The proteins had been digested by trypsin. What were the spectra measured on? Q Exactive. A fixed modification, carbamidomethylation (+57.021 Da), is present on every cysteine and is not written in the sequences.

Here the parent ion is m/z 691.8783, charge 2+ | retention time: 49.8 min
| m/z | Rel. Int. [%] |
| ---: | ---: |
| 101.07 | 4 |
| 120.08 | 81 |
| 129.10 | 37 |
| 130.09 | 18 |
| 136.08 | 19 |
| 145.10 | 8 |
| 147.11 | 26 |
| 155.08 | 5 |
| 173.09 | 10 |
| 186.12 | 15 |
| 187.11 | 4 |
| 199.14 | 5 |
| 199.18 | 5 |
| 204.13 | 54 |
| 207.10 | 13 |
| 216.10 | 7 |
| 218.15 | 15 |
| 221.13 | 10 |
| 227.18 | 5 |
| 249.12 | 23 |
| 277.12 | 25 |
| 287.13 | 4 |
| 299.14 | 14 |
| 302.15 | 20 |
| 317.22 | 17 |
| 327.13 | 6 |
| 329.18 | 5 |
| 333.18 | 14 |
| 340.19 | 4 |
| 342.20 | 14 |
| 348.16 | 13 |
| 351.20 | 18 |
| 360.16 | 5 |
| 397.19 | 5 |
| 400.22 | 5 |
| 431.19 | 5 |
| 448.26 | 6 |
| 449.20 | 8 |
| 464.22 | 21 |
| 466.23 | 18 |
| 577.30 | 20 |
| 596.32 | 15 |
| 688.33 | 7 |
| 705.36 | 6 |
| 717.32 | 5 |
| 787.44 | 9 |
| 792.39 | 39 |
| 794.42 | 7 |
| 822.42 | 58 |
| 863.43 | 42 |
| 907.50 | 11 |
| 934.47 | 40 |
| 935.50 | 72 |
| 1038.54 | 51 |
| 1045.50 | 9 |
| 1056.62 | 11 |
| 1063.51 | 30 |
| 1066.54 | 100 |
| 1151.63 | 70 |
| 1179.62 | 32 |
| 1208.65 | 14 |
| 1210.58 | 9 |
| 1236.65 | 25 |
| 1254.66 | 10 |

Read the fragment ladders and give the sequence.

Precursor: m/z 691.8783; charge: 2+; neutral mass: 1381.742 Da.

We read the y series from the C-terminus, starting from water plus a proton (19.018):
y1 147.11: +128.09 = K
y2 204.13: +57.02 = G
y3 317.22: +113.09 = L/I
y4 448.26: +131.04 = M
y? 787.44: +339.18 = a stretch that the mass alone does not identify
y? 1056.62: +269.18 = maybe L/I + R; order not shown
Last y ion to MH+: 326.13 = a gap consistent with Y + Y

b ions: N-terminus first, starting mass one proton (1.007):
b2 327.13: +326.12 = a gap consistent with Y + Y
b4 596.32: +269.19 = maybe L/I + R; order not shown
b6 822.42: +226.10 = maybe E + P; order not shown
b7 935.50: +113.08 = L/I
b8 1066.54: +131.04 = M
b9 1179.62: +113.08 = L/I
b10 1236.65: +57.03 = G
Remaining mass between the last b ion and MH+ - H2O: 128.09 = K

What the steps support is <gap 326.12><gap 269.19><gap 226.10>LMLGK; they leave the rest open. Any L could be I.

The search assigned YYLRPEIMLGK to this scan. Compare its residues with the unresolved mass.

326.12: YY, 326.127 by calculation
269.19: LR, 269.185 by calculation
226.10: PE, 226.095 by calculation
The peptide's calculated mass is 1381.743 Da.

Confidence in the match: firm
Labelled peaks: 147.11 = y1+ | 204.13 = y2+ | 317.22 = y3+ | 448.26 = y4+ | 787.44 = y7+ | 1056.62 = y9+ | 327.13 = b2+ | 596.32 = b4+ | 822.42 = b6+ | 935.50 = b7+ | 1066.54 = b8+ | 1179.62 = b9+ | 1236.65 = b10+ | 129.10 = y1-H2O+ | 130.09 = y1-NH3+ | 186.12 = y2-H2O+ | 187.11 = y2-NH3+ | 299.14 = a2+ | 794.42 = a6+ | 907.50 = a7+ | 1038.54 = a8+ | 1151.63 = a9+ | 1208.65 = a10+ | 340.19 = internal PEI | 136.08 = Y immonium
Probable co-eluting peptide: ATFEAASQLMDAK (2+), giving 173.09 = b2+ | 218.15 = y2+ | 333.18 = y3+ | 449.20 = b4+ | 464.22 = y4+ | 577.30 = y5+ | 705.36 = y6+ | 792.39 = y7+ | 863.43 = y8+ | 934.47 = y9+ | 1063.51 = y10+ | 1210.58 = y11+